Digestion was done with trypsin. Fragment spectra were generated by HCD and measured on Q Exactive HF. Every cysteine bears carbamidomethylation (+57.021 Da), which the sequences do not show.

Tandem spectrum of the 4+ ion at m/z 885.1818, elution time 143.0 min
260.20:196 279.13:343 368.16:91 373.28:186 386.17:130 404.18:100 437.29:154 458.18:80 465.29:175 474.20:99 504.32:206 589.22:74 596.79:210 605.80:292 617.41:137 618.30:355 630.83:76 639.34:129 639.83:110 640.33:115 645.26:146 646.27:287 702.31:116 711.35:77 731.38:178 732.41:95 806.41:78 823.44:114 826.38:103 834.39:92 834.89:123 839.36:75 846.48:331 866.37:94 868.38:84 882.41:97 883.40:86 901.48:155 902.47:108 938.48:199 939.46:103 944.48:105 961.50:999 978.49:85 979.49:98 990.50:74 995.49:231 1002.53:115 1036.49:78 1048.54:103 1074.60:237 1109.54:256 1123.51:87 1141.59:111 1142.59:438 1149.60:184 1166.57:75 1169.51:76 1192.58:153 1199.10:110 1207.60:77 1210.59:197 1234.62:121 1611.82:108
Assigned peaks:
618.30 → y6+
731.38 → y7+ +I
901.48 → y9+ +GL
1002.53 → y10+ +T
1149.60 → y11+ +F
1611.82 → y15+
806.41 → y15++
1048.54 → y19++
1141.59 → y20++ +W
1199.10 → y21++ +N(deam)
1234.62 → y22++ +A
978.49 → y26+++
404.18 → b5+
990.50 → y18-NH3++
386.17 → b5-H2O+
711.35 → internal PDHLFT
Top candidate: SSTGAVTTSNYAN(deam)WVQEKPDHLFTGLIGGTNNR as its M+1 isotope (85%)
Modifications: deamidation on N13; Chemical formula: C153H234N44O53; Calculated mass: 3535.6968 Da; Intensity explained: 21%; Backbone bonds with an ion: 12 of 32; Measured neutral mass: 3536.698 Da (M+1 peak); Order not fixed by the main ion series: S1-A5, V6-T7, T8-Y11, V15-K18, P19-L22, G25-L26, G28-R33